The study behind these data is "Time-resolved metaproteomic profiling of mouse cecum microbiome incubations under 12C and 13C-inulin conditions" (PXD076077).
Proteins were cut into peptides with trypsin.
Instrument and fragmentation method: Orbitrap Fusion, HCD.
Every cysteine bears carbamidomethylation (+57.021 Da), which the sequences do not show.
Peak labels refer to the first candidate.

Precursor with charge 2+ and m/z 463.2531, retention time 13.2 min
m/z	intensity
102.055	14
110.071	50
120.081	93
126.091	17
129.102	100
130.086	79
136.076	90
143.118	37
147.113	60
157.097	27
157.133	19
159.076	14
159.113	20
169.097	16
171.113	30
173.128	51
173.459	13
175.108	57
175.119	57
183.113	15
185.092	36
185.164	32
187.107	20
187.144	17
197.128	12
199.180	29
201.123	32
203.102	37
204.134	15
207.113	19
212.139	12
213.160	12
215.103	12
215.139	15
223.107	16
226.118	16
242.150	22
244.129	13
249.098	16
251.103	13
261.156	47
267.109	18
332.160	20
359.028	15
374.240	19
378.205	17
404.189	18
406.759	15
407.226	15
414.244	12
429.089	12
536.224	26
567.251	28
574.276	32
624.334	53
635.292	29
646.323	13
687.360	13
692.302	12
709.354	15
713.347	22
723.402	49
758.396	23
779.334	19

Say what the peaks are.
147.113 -> y1 +K; 261.156 -> y2 +N; 374.240 -> y3 +I; 624.334 -> y5 +SY; 723.402 -> y6 +V; 203.102 -> b2 +TT; 129.102 -> y1-H2O; 130.086 -> y1-NH3; 244.129 -> y2-NH3; 185.092 -> b2-H2O; 175.108 -> a2; 136.076 -> immonium Y

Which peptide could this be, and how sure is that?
{"TTVSYINK": "99%"}

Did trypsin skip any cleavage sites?
Zero missed sites.